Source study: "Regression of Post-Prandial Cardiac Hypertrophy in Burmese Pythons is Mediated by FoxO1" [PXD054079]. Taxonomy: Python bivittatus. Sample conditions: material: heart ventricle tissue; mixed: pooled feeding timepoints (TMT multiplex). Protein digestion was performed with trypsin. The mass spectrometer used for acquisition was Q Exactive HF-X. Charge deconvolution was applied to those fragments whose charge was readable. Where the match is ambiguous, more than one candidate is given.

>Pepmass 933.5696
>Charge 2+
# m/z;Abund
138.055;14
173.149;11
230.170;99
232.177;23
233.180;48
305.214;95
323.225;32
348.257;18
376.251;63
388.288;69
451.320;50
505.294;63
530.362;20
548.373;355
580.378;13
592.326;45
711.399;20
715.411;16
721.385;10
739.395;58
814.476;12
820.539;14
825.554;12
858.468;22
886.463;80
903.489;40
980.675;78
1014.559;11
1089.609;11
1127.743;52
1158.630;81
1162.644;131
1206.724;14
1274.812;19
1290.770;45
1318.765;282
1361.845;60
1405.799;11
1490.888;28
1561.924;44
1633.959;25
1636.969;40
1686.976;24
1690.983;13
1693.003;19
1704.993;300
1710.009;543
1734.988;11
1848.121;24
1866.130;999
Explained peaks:
- tag ion, 305.214
- a(1), 348.257
- b(1), 376.251
- y(1), 451.320
- b(2), 505.294
- y(2)-H2O, 530.362
- y(2), 548.373
- b(3), 592.326
- a(4), 711.399
- b(4)-H2O, 721.385
- b(4), 739.395
- SFFK(tmtpro) internal, 814.476
- a(5), 858.468
- b(5), 886.463
- y(3), 980.675
- y(4), 1127.743
- y(5), 1274.812
- a(6), 1290.770
- b(6), 1318.765
- y(6), 1361.845
- y(7), 1490.888
- parent, 1866.130
Ranking:
1. (tmtpro)-AESFFK(tmtpro)PK(tmtpro) - 99%
Elemental formula: C70[13C]21H143N13[15N]6O21
Matched intensity: 59%
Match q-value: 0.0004
Taxon: Python bivittatus
Measured neutral mass: 1865.125 Da
Residues whose order the peaks leave open: none